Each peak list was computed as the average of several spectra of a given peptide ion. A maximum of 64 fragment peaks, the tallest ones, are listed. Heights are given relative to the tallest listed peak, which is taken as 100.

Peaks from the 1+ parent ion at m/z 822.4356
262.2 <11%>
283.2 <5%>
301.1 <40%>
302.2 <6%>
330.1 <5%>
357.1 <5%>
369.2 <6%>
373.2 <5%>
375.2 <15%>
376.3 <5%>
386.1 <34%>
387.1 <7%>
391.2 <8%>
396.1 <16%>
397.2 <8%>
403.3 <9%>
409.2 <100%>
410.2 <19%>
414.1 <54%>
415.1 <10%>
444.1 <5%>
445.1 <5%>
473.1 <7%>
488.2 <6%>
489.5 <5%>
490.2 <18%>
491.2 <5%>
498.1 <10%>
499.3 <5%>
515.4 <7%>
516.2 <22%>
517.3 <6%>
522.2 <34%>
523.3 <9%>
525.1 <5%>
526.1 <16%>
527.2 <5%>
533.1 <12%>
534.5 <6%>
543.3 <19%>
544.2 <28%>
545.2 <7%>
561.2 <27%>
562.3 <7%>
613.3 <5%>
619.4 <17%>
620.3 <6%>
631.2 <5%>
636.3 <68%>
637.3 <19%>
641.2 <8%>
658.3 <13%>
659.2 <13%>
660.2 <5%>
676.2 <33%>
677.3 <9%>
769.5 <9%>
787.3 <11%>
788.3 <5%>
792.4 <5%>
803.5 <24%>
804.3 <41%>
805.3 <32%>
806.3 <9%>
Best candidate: SVNIFDK
Certainty: 0.99
Close rivals: none in contention
Molecular formula: C37H59N9O12 | Monoisotopic mass: 821.4283 Da | Explained intensity: 56% | Bonds covered: 5 of 6 | Protein: Glutamine--fructose-6-phosphate aminotransferase [isomerizing] (glmS, P17169) | Protein positions: 219-225 | Organism: Escherichia coli
Identified fragments:
m/z 409.2: y3
m/z 522.2: y4
m/z 636.3: y5
m/z 301.1: b3
m/z 414.1: b4
m/z 561.2: b5
m/z 676.2: b6
m/z 396.1: b4-18
m/z 543.3: b5-18
m/z 658.3: b6-18
m/z 386.1: a4
m/z 804.3: p-18
m/z 410.2: y3 13C
m/z 415.1: b4 13C
m/z 523.3: y4 13C
m/z 562.3: b5 13C
m/z 637.3: y5 13C
m/z 677.3: b6 13C

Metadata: Sample origin: Escherichia coli. Method used for fragmentation: CID. Fragment masses are of low resolution, good to about 0.5 m/z.